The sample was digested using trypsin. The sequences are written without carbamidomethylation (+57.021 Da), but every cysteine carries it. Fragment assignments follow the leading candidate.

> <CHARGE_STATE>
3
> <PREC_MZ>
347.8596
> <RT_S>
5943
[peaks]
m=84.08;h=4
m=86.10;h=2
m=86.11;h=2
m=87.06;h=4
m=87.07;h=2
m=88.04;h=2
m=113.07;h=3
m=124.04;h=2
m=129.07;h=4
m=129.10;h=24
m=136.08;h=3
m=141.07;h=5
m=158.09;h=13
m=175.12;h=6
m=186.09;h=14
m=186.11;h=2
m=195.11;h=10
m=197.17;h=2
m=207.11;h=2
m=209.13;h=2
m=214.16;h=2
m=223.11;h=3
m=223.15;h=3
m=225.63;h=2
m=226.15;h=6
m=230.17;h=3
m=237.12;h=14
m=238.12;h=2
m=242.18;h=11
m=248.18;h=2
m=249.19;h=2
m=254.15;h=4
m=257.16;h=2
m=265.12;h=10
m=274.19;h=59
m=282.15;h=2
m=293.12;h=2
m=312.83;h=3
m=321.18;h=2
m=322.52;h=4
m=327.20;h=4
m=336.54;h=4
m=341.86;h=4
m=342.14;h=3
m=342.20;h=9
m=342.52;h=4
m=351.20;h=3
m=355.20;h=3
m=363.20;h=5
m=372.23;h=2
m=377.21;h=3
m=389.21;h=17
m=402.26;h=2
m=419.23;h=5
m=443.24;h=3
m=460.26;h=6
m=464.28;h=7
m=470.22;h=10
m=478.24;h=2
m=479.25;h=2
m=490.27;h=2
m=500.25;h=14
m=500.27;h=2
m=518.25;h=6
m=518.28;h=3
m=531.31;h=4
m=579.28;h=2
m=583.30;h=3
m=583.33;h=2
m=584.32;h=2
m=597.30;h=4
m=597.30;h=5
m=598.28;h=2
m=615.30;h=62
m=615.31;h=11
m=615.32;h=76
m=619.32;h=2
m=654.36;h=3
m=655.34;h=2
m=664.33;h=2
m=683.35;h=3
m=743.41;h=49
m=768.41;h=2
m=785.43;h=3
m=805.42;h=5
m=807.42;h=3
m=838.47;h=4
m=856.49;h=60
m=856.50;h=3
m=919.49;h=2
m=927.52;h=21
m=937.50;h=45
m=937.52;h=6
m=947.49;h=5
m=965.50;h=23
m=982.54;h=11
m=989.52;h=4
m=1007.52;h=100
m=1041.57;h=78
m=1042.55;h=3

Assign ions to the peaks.
y1+ +R = 175.12; y2+ +V = 274.19; y3+ +D = 389.21; y3++ = 195.11; y4+ +E = 518.25; y5+ +P = 615.31; y6+ +K = 743.41; y7+ +L = 856.49; y8+ +A = 927.52; b2+ +NA = 186.09; y2-NH3+ = 257.16; y3-H2O++ = 186.11; y4-H2O+ = 500.25; y5-H2O+ = 597.30; y5-NH3+ = 598.28; y6-H2O++ = 363.20; y7-H2O+ = 838.47; b3-NH3+ = 282.15; b5-NH3++ = 254.15; a1+ = 87.06; a2+ = 158.09; precursor-H2O+++ = 341.86; precursor+ = 1041.57; int(KPE) = 355.20; imm L/I = 86.10

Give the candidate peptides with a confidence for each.
NALKPEDVR (high)